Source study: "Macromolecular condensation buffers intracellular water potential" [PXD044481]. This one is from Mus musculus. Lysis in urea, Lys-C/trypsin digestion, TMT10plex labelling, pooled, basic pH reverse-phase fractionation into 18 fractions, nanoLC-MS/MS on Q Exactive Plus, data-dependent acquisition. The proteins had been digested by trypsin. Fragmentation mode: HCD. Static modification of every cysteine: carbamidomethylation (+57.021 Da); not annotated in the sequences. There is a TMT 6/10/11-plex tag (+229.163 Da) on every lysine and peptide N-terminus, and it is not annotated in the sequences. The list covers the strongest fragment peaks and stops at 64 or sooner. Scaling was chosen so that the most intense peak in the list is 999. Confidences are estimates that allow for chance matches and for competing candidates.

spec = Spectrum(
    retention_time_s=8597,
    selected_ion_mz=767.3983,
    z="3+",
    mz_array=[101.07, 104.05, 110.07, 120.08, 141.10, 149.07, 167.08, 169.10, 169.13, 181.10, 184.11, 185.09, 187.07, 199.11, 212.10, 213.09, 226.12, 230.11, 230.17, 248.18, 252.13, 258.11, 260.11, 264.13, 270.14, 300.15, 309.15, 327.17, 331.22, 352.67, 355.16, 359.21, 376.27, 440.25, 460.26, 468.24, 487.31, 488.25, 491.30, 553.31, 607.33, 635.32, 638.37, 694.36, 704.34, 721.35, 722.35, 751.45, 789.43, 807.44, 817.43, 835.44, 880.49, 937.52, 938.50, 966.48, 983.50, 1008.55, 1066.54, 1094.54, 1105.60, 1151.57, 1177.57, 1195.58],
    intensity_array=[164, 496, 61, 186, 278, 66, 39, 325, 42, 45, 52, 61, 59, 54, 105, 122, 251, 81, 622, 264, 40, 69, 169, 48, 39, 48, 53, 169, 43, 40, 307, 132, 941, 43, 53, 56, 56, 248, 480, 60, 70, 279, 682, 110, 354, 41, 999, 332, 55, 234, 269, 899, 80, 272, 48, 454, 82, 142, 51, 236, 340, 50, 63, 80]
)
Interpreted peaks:
* 376.27 = y1 +K
* 491.30 = y2 +D
* 638.37 = y3 +F
* 751.45 = y4 +L
* 880.49 = y5 +E
* 937.52 = y6 +G
* 1008.55 = y7 +A
* 1105.60 = y8 +P
* 553.31 = y8++
* 359.21 = b1 +E
* 488.25 = b2 +E
* 635.32 = b3 +F
* 722.35 = b4 +S
* 835.44 = b5 +I
* 966.48 = b6 +M
* 1094.54 = b7 +Q
* 1195.58 = b8 +T
* 704.34 = b4-H2O
* 817.43 = b5-H2O
* 1177.57 = b8-H2O
* 331.22 = a1
* 460.26 = a2
* 607.33 = a3
* 694.36 = a4
* 807.44 = a5
* 1066.54 = a7
* 141.10 = internal PA-CO
* 169.10 = internal PA
* 181.10 = internal TP-H2O
* 187.07 = internal GE
* 199.11 = internal TP
* 212.10 = internal QT-H2O
* 226.12 = internal PAG
* 230.11 = internal QT
* 252.13 = internal TPA-H2O
* 258.11 = internal AGE
* 260.11 = internal MQ
* 270.14 = internal TPA
* 300.15 = internal GEL
* 309.15 = internal QTP-H2O
* 327.17 = internal QTP
* 355.16 = internal PAGE
* 468.24 = internal PAGEL
* 101.07 = Q immonium
* 104.05 = M immonium
* 120.08 = F immonium
* 230.17 = tag ion
Candidate: EEFSIMQTPAGELFDK
P(correct): 99%
Elemental formula: C98[13C]8H164N20[15N]2O32S; Calculated mass: 2299.1812 Da; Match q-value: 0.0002; Organism: Mus musculus; Observed mass: 2299.173 Da